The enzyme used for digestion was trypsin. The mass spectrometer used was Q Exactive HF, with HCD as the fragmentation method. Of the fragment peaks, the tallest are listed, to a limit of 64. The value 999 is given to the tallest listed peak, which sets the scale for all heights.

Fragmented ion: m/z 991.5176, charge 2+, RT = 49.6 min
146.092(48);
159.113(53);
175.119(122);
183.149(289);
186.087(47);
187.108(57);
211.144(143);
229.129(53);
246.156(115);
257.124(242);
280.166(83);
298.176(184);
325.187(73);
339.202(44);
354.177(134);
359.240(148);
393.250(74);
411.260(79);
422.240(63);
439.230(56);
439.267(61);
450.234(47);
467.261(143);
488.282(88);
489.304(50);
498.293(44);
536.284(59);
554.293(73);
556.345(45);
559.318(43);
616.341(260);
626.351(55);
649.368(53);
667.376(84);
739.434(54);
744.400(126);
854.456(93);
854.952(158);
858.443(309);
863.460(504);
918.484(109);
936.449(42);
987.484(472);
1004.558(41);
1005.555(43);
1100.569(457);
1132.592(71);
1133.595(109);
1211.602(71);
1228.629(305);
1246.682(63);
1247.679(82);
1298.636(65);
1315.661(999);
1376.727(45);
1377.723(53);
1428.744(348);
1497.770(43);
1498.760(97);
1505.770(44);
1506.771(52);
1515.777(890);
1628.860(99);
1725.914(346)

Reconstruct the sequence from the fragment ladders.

A precursor at m/z 991.5176 with charge 2+ means a neutral mass of 1981.021 Da.

y ladder (C-terminus first), start = water + proton (19.018):
y1 175.119: +156.101 = R
y2 246.156: +71.037 = A
y3 359.240: +113.084 = L/I
y4 488.282: +129.042 = E
y5 559.318: +71.036 = A
y6 616.341: +57.023 = G
y7 744.400: +128.059 = Q
y8 858.443: +114.043 = N
y9 987.484: +129.041 = E
y10 1100.569: +113.085 = L/I
y11 1228.629: +128.060 = Q
y12 1315.661: +87.032 = S
y13 1428.744: +113.083 = L/I
y14 1515.777: +87.033 = S
y15 1628.860: +113.083 = L/I
y16 1725.914: +97.054 = P
Remainder from the last y ion to MH+: 256.11 = maybe Q + Q

The b ladder begins at 1.007 (a proton) and is read from the N-terminus:
b 257.124: +256.117 = maybe Q + Q
b 354.177: +97.053 = P
b 467.261: +113.084 = L/I
b 554.293: +87.032 = S
b 667.376: +113.083 = L/I

So far the sequence reads <256.117>PLSLSQLENQGAELAR, with masses in place of the unread parts. L stands for leucine or isoleucine, which have the same mass.

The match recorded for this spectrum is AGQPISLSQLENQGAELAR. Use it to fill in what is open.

256.117 Da is AGQ, whose residues add up to 256.117.
Total: 1981.023 Da calculated, 1981.021 Da from the precursor.

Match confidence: 99%
Annotated peaks:
175.12	y1
183.15	int. PI-CO
186.09	int. GQ
211.14	int. PI
229.13	a3
246.16	y2
257.12	b3
280.17	int. PIS-H2O
298.18	int. PIS
339.20	int. QPI
354.18	b4
359.24	y3
411.26	int. PISL
439.27	a5
450.23	b5-NH3
467.26	b5
488.28	y4
498.29	int. PISLS
536.28	b6-H2O
554.29	b6
559.32	y5
616.34	y6
626.35	int. PISLSQ
649.37	b7-H2O
667.38	b7
744.40	y7
854.46	y16-H2O++
854.95	y16-NH3++
858.44	y8
863.46	y16++
918.48	y17-H2O++
987.48	y9
1100.57	y10
1211.60	y11-NH3
1228.63	y11
1298.64	y12-NH3
1315.66	y12
1428.74	y13
1497.77	y14-H2O
1498.76	y14-NH3
1515.78	y14
1628.86	y15
1725.91	y16